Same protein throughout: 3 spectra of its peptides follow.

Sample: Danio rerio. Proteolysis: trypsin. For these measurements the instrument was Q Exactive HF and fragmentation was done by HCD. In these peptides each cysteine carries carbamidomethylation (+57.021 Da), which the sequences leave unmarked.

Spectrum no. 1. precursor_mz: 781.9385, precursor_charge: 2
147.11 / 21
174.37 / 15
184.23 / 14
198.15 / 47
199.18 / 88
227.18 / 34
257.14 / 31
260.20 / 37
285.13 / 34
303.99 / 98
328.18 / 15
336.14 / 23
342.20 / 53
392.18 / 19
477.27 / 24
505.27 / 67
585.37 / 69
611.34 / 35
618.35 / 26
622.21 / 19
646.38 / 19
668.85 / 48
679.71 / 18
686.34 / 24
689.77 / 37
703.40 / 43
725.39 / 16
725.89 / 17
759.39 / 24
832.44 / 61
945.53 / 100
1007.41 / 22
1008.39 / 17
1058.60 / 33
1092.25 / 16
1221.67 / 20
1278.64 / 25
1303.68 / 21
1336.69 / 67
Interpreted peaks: y1 (147.11), a2 (199.18), b2 (227.18), y2 (260.20), b3 (342.20), internal IDY (392.18), a4 (477.27), b4 (505.27), y10++ (611.34), b5 (618.35), y5 (646.38), y11++ (668.85), y6 (703.40), y12++ (725.39), y12++ M+1 (725.89), y7 (832.44), y8 (945.53), y9 (1058.60), y10 (1221.67), b11 (1303.68), y11 (1336.69)
First choice: IIDYLLEGKEEIK [very strong, 99%]

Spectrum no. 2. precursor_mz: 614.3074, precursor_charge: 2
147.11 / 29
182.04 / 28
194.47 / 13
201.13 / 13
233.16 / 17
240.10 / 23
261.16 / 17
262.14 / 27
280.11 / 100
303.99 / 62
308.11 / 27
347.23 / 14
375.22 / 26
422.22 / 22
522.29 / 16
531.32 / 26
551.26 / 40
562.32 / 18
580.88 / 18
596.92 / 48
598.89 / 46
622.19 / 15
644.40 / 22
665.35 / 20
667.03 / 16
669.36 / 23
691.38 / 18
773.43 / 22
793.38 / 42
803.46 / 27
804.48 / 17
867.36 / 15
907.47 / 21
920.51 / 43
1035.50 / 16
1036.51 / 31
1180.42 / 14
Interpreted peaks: y1 (147.11), a2 (280.11), b2 (308.11), y3 (375.22), y5 (531.32), y6 (644.40), y7 (773.43), y8 (920.51)
First choice: CFFELGVVEK [very strong, 99%]

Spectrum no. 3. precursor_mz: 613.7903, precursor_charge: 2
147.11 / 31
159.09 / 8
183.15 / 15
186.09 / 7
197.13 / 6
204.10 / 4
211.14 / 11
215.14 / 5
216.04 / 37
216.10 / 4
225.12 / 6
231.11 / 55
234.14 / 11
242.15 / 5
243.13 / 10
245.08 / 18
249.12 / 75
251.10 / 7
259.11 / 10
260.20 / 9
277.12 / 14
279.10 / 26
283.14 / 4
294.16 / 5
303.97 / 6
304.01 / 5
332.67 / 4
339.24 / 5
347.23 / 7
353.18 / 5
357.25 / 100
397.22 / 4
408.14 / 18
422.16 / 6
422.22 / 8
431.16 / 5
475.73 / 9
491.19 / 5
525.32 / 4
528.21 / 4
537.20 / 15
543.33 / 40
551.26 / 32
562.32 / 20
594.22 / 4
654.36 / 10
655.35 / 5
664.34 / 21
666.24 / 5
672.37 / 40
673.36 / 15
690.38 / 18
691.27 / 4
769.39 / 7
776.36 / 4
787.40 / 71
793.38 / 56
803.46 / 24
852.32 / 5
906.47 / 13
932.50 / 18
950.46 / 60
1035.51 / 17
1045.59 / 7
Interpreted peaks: y1 (147.11), imm W (159.09), internal PI-CO (183.15), internal PI (211.14), internal DE (245.08), a2 (249.12), internal YD-CO (251.10), b2-H2O (259.11), y2 (260.20), b2 (277.12), internal YD (279.10), y3-H2O (339.24), y3 (357.25), internal WPI (397.22), internal YDE (408.14), internal DEW (431.16), y7++ (475.73), y4-H2O (525.32), internal DEWP (528.21), b4-H2O (537.20), y4 (543.33), internal YDEW (594.22), y5-H2O (654.36), b5-H2O (666.24), y5 (672.37), y6-H2O (769.39), y6 (787.40), b6-H2O (852.32), y7 (950.46)
First choice: EFYDEWPIK [very strong, 99%]

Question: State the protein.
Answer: Phosphodiesterase (pde6c, Q6P4P8).

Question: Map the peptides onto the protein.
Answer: EFYDEWPIK (285-293), IIDYLLEGKEEIK (316-328), CFFELGVVEK (523-532).

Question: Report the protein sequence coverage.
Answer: Coverage: 32 of 852 residues, 4%.